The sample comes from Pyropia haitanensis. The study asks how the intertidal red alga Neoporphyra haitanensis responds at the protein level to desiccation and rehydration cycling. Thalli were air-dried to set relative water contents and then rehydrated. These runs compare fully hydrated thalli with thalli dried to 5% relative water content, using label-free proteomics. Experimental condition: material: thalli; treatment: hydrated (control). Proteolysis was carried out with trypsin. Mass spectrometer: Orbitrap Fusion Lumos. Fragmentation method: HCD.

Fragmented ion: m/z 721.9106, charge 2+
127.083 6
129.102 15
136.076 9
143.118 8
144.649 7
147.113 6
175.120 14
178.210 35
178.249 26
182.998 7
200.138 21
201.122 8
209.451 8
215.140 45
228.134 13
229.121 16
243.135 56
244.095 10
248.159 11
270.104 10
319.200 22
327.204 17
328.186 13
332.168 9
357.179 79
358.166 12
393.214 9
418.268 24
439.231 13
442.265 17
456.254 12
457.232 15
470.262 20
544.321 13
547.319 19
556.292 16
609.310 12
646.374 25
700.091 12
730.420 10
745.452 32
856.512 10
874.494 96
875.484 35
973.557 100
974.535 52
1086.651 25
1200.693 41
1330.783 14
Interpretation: IENLVEVVEVATK
Posterior probability: 0.99
Chemical formula: C64H111N15O22
Matched intensity: 67%
Cleavages seen: 11 of 12
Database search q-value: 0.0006
Protein match: Uncharacterized protein (I4F81_000303, A0ACC3BJE9)
Position in protein: 431-443
Measured neutral mass: 1441.807 Da
Stretches of unproven order: I1-E2
Peak labels: 129.102 is y_1-18, 147.113 is y_1, 200.138 is internal NL-28, 201.122 is internal VE-28, 215.140 is a_2, 228.134 is internal NL, 229.121 is internal VE, 243.135 is b_2, 244.095 is internal EN, 248.159 is y_2, 319.200 is y_3, 327.204 is internal NLV, 328.186 is internal VEV, 357.179 is b_3, 418.268 is y_4, 442.265 is a_4, 457.232 is internal EVVE, 470.262 is b_4, 547.319 is y_5, 646.374 is y_6, 745.452 is y_7, 874.494 is y_8, 973.557 is y_9, 1086.651 is y_10, 1200.693 is y_11